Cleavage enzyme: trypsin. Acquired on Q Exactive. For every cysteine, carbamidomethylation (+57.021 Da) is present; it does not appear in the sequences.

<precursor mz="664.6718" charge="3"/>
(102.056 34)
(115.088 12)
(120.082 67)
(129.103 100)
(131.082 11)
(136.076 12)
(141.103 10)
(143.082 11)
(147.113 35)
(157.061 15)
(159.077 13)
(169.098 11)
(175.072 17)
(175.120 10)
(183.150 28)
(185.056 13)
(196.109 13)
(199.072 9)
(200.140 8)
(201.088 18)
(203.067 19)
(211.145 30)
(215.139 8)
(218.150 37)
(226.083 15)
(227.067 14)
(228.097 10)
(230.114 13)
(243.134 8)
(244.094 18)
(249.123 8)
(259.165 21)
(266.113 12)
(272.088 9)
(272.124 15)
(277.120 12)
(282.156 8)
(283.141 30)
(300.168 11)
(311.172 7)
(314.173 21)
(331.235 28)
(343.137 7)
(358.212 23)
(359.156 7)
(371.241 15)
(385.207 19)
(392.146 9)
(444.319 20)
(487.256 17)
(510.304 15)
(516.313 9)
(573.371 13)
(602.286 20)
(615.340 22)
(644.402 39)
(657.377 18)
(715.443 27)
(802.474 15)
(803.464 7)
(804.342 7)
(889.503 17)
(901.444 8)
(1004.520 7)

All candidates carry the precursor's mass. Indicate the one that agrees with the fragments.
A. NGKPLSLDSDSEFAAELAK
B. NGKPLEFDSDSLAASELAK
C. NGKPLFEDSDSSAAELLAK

C. Matched b and y ions per candidate: 5 for A, 9 for B and 14 for C.

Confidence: 0.99
Ion assignments: E immonium 102.056; F immonium 120.082; y1-H2O 129.103; y1 147.113; y2-H2O 200.140; y2 218.150; int(SAA) 230.114; int(AAE) 272.124; b3-H2O 282.156; b3-NH3 283.141; b3 300.168; int(AEL) 314.173; y3 331.235; int(PLF) 358.212; int(SAAE) 359.156; int(AAEL) 385.207; int(FED) 392.146; y4 444.319; int(PLFE) 487.256; b5 510.304; y5 573.371; int(PLFED) 602.286; y6 644.402; b6 657.377; y7 715.443; y8 802.474; y9 889.503; b8 901.444; y10 1004.520